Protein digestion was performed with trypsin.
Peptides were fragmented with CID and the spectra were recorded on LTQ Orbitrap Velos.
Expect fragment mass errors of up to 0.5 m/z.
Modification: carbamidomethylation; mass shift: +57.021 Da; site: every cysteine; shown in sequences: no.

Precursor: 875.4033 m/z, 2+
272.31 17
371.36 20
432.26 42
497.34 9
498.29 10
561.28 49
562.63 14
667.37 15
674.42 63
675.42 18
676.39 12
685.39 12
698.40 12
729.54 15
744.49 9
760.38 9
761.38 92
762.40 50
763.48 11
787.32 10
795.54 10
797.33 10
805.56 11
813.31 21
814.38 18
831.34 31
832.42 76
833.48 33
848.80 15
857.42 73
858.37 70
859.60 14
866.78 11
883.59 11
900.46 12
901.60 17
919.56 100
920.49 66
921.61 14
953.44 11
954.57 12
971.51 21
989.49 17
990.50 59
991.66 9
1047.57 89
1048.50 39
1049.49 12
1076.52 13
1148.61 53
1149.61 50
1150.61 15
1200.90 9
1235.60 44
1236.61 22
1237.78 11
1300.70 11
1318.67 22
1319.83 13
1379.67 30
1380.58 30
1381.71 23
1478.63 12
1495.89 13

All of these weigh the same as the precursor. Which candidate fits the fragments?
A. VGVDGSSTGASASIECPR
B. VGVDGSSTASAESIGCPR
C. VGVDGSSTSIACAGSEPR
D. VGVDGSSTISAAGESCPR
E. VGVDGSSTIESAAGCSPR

A, sequence VGVDGSSTGASASIECPR.

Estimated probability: 0.99
Fragment ions:
y2	272.31
y3	432.26
y4	561.28
y5	674.42
y6	761.38
y7	832.42
y8	919.56
y9	990.50
y10	1047.57
y11	1148.61
y12	1235.60
y14	1379.67
y16^2+	797.33
b4	371.36
b9	760.38
b10	831.34
b12	989.49
b13	1076.52
b15	1318.67
b16	1478.63
b6-H2O	497.34
b6-NH3	498.29
b8-H2O	685.39
b11-H2O	900.46
b12-H2O	971.51
b15-H2O	1300.70
p-H2O^2+	866.78
y6 isotope	762.40
y7 isotope	833.48
y8 isotope	920.49
y9 isotope	991.66
y10 isotope	1048.50
y12 isotope	1236.61
b15 isotope	1319.83
y14 isotope	1380.58